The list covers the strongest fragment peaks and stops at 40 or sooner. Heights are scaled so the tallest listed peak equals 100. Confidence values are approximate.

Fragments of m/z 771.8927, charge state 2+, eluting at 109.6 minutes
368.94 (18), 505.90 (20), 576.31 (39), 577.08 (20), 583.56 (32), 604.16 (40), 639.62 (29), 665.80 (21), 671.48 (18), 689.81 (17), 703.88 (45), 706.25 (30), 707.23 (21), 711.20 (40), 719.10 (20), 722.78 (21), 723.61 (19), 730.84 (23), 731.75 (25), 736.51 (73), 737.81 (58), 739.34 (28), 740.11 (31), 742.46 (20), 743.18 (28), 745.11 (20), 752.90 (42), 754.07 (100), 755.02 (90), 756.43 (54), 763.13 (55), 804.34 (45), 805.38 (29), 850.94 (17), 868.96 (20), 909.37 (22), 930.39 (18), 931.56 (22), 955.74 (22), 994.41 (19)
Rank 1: (pyro)-QFVFAYSLADGTIK, 60%
Measured neutral mass: 1541.771 Da
Labelled peaks: 763.13 -> precursor-H2O^2+ | 804.34 -> y8 | 604.16 -> y6 | 576.31 -> b5 | 805.38 -> y8 isotope | 739.34 -> b6

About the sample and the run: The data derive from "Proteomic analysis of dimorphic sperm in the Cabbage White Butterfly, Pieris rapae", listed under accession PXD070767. Taxon: Pieris rapae rapae. The study characterizes the sperm proteome of the Cabbage White butterfly, comparing fertilizing eupyrene sperm with anucleate apyrene sperm. Sperm morphs were separated by panning from wild-caught adult males, pooled three males per biological replicate (six per morph), and analyzed label-free with technical replicates. Recorded for this sample: health: wild-caught adult male. Enzyme used for proteolysis: trypsin. Setup: Orbitrap Fusion Lumos, CID. Fragment m/z values are accurate only to about 0.5.